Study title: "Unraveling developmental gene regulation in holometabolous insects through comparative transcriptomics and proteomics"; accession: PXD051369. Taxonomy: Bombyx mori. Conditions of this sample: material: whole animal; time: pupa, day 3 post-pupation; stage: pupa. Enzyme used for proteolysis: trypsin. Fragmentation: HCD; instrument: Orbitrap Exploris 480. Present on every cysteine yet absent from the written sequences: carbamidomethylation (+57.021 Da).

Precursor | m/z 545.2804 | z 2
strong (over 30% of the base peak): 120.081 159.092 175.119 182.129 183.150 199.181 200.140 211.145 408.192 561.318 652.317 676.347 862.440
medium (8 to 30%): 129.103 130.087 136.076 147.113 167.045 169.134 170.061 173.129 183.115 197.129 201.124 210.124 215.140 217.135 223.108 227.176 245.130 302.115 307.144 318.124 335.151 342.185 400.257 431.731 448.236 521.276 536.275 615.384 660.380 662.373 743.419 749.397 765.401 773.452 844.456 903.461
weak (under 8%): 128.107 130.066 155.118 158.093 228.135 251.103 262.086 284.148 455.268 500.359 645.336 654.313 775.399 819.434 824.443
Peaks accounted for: y(1)-NH3 (158.093), imm W (159.092), y(1) (175.119), a(2) (200.140), b(2)-H2O (210.124), b(2) (228.135), y(2)-NH3 (318.124), y(2) (335.151), y(3) (448.236), precursor-H2O 2+ (536.275), y(4) (561.318), y(5) (676.347)
Potential peptides:
1. QVWDLLCR (confident, 99%)
Error: +2.3 ppm
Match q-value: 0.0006
Protein: Vacuolar protein sorting-associated protein 33A (A0A8R2M2E9)
Position in protein: 206-213